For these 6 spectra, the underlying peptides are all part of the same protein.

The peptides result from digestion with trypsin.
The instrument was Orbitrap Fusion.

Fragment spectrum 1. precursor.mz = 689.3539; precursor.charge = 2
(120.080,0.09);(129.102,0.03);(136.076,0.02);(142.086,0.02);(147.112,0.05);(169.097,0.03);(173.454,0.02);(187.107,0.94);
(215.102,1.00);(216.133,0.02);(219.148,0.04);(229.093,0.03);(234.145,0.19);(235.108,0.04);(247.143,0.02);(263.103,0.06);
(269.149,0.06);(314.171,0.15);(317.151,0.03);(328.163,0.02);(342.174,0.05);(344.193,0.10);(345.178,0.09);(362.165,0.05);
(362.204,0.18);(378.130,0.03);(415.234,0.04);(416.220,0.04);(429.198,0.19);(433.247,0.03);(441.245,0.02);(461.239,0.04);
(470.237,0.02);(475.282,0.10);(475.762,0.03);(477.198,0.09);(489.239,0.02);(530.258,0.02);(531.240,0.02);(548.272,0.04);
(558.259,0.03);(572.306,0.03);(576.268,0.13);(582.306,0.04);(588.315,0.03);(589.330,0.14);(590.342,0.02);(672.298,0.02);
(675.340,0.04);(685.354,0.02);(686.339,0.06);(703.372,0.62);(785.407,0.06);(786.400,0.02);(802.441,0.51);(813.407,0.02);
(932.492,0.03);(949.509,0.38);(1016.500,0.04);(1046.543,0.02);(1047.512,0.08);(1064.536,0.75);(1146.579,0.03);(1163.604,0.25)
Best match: DVVDFVNNIQSK - 99%
Assigned peaks:
ion	m/z
y1+ +K	147.112
y2+ +S	234.145
y3+ +Q	362.204
y4+ +I	475.282
y5+ +N	589.330
y6+ +N	703.372
y7+ +V	802.441
y8+ +F	949.509
y9+ +D	1064.536
y10+ +V	1163.604
y10++	582.306
b2+ +DV	215.102
b3+ +V	314.171
b4+ +D	429.198
b5+ +F	576.268
b6+ +V	675.340
b9+ +NNI	1016.500
y1-H2O+	129.102
y2-H2O+	216.133
y3-H2O+	344.193
y3-NH3+	345.178
y5-NH3+	572.306
y9-NH3+	1047.512
y10-NH3+	1146.579
b5-H2O+	558.259
a2+	187.107
a5+	548.272
int. FV-CO	219.148
int. NN	229.093
int. DF-CO	235.108
int. FV	247.143
int. DF	263.103
int. VNN	328.163
int. NNI	342.174
int. VNNI	441.245
int. VVDF	461.239
int. NNIQ	470.237
immonium F	120.080

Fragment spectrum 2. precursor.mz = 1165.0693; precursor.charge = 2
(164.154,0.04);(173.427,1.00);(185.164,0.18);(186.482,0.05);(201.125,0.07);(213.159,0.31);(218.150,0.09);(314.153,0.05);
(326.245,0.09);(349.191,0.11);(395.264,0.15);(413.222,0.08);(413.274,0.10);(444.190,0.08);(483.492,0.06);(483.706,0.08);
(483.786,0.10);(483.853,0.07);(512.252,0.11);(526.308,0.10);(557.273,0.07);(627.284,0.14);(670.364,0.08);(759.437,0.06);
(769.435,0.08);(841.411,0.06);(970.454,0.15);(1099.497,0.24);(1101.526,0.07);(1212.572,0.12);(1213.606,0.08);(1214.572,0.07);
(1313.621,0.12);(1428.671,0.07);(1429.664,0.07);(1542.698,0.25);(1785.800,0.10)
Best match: VIISMGSVNDTIEETIDYMAK - 99%
Assigned peaks:
ion	m/z
y2+ +AK	218.150
y3+ +M	349.191
y4+ +Y	512.252
y5+ +D	627.284
y7+ +TI	841.411
y8+ +E	970.454
y9+ +E	1099.497
y10+ +I	1212.572
y11+ +T	1313.621
y12+ +D	1428.671
y13+ +N	1542.698
y16+ +GSV	1785.800
b2+ +VI	213.159
b3+ +I	326.245
b4+ +S	413.274
y2-NH3+	201.125
b4-H2O+	395.264
b5-H2O+	526.308
b7-H2O+	670.364
b8-H2O+	769.435
b12-NH3+	1213.606
a2+	185.164
y12+ iso1	1429.664

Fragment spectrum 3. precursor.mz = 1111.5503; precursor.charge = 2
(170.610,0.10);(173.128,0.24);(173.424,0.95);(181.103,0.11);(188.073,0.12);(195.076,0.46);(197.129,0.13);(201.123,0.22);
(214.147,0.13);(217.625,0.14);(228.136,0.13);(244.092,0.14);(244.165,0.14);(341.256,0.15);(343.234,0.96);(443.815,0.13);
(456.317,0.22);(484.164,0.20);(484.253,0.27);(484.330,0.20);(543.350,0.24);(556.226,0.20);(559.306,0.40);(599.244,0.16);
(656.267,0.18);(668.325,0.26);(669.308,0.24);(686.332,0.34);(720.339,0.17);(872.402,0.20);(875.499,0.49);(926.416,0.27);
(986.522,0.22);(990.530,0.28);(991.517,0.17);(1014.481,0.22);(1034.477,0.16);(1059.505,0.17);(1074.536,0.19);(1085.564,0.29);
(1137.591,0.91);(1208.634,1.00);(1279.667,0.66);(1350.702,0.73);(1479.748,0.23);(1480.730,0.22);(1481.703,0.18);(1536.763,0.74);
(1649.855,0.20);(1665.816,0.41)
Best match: SLEENLGEAAAFDFGQSLPVK - 99%
Assigned peaks:
ion	m/z
y3+ +PVK	343.234
y4+ +L	456.317
y5+ +S	543.350
y8+ +FGQ	875.499
y9+ +D	990.530
y10+ +F	1137.591
y11+ +A	1208.634
y12+ +A	1279.667
y13+ +A	1350.702
y14+ +E	1479.748
y15+ +G	1536.763
y16+ +L	1649.855
b2+ +SL	201.123
b6+	686.332
b8+ +GE	872.402
b10+ +AA	1014.481
b5-NH3+	556.226
b6-H2O+	668.325
b6-NH3+	669.308
b9-NH3+	926.416
a2+	173.128
int. PV	197.129
int. NL	228.136
int. EN	244.092

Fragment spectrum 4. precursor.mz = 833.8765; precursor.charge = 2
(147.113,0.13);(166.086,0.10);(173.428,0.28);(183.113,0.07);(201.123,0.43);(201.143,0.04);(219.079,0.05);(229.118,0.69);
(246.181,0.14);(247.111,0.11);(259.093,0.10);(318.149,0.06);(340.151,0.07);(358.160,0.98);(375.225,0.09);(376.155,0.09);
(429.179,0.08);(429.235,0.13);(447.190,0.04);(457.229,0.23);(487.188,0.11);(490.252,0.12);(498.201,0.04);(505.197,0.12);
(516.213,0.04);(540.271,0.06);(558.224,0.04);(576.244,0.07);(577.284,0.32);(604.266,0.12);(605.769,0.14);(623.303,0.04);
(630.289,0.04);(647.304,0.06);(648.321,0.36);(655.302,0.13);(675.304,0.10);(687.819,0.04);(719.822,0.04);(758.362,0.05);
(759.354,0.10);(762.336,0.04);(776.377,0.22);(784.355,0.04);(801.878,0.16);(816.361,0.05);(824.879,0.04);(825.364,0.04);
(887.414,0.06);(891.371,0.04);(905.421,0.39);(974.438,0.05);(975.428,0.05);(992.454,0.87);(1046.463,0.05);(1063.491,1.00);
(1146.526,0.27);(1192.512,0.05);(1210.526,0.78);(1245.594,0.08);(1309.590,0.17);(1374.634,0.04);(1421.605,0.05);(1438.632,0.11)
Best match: VEEVM(ox)ASEQASDEVK - 99%
Assigned peaks:
ion	m/z
y1+ +K	147.113
y2+ +V	246.181
y3+ +E	375.225
y4+ +D	490.252
y5+ +S	577.284
y6+ +A	648.321
y7+ +Q	776.377
y8+ +E	905.421
y9+ +S	992.454
y10+ +A	1063.491
y11+ +M(ox)	1210.526
y11++	605.769
y12+ +V	1309.590
y12++	655.302
y13+ +E	1438.632
y13++	719.822
b2+ +VE	229.118
b3+ +E	358.160
b4+ +V	457.229
b5+ +M(ox)	604.266
b6+ +A	675.304
b7+ +S	762.336
b8+ +E	891.371
y7-H2O+	758.362
y7-NH3+	759.354
y8-H2O+	887.414
y9-H2O+	974.438
y9-NH3+	975.428
y10-NH3+	1046.463
y11-CH4SO+	1146.526
y11-H2O+	1192.512
y12-CH4SO+	1245.594
y12-CH4SO++	623.303
y13-CH4SO+	1374.634
y13-NH3+	1421.605
y13-CH4SO++	687.819
b3-H2O+	340.151
b5-CH4SO+	540.271
a2+	201.123
a4+	429.235
a6+	647.304
precursor-CH4SO++	801.878
precursor-H2O++	824.879
precursor-NH3++	825.364
int. M(ox)A	219.079
int. VM(ox)	247.111
int. EE	259.093
int. VM(ox)A	318.149
int. EVM(ox)	376.155
int. EVM(ox)A	447.190
int. EEVM(ox)	505.197

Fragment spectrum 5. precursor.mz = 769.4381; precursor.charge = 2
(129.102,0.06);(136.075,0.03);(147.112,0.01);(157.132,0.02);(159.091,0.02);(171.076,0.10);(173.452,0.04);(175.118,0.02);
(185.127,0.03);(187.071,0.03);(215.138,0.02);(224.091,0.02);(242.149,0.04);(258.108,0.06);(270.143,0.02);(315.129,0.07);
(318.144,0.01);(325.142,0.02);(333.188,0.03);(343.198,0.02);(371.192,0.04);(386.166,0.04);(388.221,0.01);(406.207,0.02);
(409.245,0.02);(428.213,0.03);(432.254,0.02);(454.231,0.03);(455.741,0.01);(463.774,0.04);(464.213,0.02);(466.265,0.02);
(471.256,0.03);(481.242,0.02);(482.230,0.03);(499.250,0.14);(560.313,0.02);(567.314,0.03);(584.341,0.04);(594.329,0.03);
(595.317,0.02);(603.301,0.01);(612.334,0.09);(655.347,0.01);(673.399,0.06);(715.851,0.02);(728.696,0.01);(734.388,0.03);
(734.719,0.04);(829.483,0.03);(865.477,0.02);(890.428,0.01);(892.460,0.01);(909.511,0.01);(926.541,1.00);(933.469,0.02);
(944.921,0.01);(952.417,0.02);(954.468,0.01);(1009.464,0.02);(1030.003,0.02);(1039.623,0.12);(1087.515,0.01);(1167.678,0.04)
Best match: IAGEQLPGVIQVSAR - 99%
Assigned peaks:
ion	m/z
y1+ +R	175.118
y3+ +SA	333.188
y4+ +V	432.254
y5+ +Q	560.313
y6+ +I	673.399
y8+ +GV	829.483
y9+ +P	926.541
y9++	463.774
y10+ +L	1039.623
y11+ +Q	1167.678
y11++	584.341
b2+ +IA	185.127
b3+ +G	242.149
b4+ +E	371.192
b5+ +Q	499.250
b6+ +L	612.334
b9+ +PGV	865.477
y9-NH3+	909.511
b5-H2O+	481.242
b6-H2O+	594.329
a2+	157.132
a4+	343.198
a5+	471.256
int. GE	187.071
int. EQ	258.108
int. GEQ	315.129
int. AGEQ	386.166
int. GEQL	428.213

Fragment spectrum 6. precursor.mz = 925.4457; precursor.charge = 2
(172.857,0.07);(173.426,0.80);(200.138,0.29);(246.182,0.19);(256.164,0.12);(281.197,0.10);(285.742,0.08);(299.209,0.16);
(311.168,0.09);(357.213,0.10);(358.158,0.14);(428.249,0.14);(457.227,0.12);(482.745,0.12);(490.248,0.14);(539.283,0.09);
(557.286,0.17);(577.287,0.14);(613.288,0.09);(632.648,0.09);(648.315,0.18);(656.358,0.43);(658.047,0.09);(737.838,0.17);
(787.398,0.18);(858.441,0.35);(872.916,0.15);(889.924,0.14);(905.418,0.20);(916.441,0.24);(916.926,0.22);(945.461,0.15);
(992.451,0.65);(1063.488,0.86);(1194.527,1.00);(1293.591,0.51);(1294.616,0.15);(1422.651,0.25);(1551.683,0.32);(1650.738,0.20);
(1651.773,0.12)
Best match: AKVEEVMASEQASDEVK - 99%
Assigned peaks:
ion	m/z
y2+ +VK	246.182
y4+ +DE	490.248
y5+ +S	577.287
y6+ +A	648.315
y8+ +EQ	905.418
y9+ +S	992.451
y10+ +A	1063.488
y11+ +M	1194.527
y12+ +V	1293.591
y13+ +E	1422.651
y14+ +E	1551.683
y15+ +V	1650.738
y16++ +K	889.924
b2+ +AK	200.138
b3+ +V	299.209
b4+ +E	428.249
b5+ +E	557.286
b6+ +V	656.358
b7+ +M	787.398
b8+ +A	858.441
b9+ +S	945.461
y3-H2O+	357.213
b3-H2O+	281.197
b5-H2O+	539.283
precursor-H2O++	916.441
precursor-NH3++	916.926
int. VEE	358.158
int. VEEV	457.227

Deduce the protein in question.
Pyruvate:ferredoxin oxidoreductase (nifJ, A0A3E2VL12, Enterocloster citroniae).

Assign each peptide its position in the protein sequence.
IAGEQLPGVIQVSAR (100-114), VIISMGSVNDTIEETIDYMAK (272-292), DVVDFVNNIQSK (637-648), SLEENLGEAAAFDFGQSLPVK (771-791), AKVEEVMASEQASDEVK (899-915), VEEVMASEQASDEVK (901-915).

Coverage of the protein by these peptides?
Residues covered: 86; residues in the protein: 1178; coverage: 7%.